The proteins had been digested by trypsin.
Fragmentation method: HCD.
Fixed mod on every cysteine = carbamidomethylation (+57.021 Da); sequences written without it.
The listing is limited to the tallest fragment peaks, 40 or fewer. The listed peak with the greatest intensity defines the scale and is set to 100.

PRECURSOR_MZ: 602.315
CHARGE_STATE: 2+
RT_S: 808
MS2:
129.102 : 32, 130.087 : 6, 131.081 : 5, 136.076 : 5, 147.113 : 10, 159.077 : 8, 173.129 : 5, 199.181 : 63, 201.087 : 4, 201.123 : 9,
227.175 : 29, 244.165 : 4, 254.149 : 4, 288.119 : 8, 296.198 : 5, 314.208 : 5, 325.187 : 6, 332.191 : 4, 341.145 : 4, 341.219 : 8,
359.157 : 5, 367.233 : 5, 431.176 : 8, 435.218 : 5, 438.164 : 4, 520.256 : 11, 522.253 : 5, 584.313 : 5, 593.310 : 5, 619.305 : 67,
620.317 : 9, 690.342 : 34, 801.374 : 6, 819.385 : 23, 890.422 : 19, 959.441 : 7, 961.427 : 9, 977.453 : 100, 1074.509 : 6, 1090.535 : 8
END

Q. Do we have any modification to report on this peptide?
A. No.

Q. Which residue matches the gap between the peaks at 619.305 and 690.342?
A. gap=71.037; residue=alanine (A); residue mass=71.037

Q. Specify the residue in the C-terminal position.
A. The residue is lysine (K).

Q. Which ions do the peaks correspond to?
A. 977.45 = y11 | 619.31 = y7 | 199.18 = a2 | 690.34 = y8 | 129.10 = y1-18 | 227.18 = b2 | 819.39 = y9 | 890.42 = y10 | 147.11 = y1 | 201.12 = internal LS | 159.08 = internal SA | 288.12 = internal SAE | 1090.54 = y12 | 959.44 = y11-18 | 801.37 = y9-18 | 130.09 = y1-17 | 131.08 = internal SA-28 | 522.25 = y6 | 173.13 = internal LS-28 | 314.21 = b3 | 593.31 = prec-18^2 | 367.23 = b4-18 | 359.16 = internal SAEA | 435.22 = y5 | 296.20 = b3-18 | 201.09 = internal AE

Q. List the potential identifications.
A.
1. ILSAEAPSGSGSK - secure, 99%

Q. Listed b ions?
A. b2 and b3.

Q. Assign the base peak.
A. The peak at m/z 977.453 is y11: the last 11 residues (SAEAPSGSGSK), charge 1+.